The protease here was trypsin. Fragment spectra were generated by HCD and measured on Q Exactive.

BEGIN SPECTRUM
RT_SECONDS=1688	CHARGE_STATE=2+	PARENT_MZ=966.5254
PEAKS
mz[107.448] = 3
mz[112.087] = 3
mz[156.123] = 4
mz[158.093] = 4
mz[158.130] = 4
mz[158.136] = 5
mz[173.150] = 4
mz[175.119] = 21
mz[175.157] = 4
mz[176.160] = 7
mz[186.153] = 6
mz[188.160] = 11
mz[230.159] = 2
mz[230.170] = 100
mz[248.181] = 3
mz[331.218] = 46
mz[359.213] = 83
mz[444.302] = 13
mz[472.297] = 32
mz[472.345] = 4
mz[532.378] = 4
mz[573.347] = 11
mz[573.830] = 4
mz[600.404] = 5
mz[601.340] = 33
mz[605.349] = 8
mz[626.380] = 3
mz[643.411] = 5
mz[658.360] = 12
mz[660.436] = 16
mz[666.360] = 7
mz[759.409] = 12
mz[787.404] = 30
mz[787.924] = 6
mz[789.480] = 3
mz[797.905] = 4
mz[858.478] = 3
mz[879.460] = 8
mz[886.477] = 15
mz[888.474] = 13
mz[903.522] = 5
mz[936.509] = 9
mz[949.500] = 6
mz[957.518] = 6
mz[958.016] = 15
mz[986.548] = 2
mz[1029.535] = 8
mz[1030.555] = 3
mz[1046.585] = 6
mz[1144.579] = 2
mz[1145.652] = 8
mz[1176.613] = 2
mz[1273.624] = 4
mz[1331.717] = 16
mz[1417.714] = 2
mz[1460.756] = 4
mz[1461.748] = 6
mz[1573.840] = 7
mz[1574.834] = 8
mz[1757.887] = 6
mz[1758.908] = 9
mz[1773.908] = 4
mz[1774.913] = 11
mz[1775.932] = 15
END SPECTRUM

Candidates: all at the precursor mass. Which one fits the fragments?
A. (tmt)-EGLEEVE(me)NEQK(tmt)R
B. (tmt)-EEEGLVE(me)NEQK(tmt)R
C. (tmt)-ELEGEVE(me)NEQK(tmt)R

C, i.e. (tmt)-ELEGEVE(me)NEQK(tmt)R. The number of matched b and y ions is 14 for A, 13 for B and 18 for C.

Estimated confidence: strong
Annotation: y1 175.119; y2 532.378; y3 660.436; y4 789.480; y5 903.522; y6 1046.585; y7 1145.652; y9 1331.717; y9(2+) 666.360; y10 1460.756; y11 1573.840; b1 359.213; b2 472.297; b3 601.340; b4 658.360; b5 787.404; b6 886.477; b7 1029.535; y1-NH3 158.093; y3-NH3 643.411; a1 331.218; a2 444.302; a3 573.347; a5 759.409; a6 858.478; precursor-H2O(2+) 957.518; precursor-NH3(2+) 958.016; immonium R-NH3 112.087; tag ion 230.170; y10 M+1 1461.748; y11 M+1 1574.834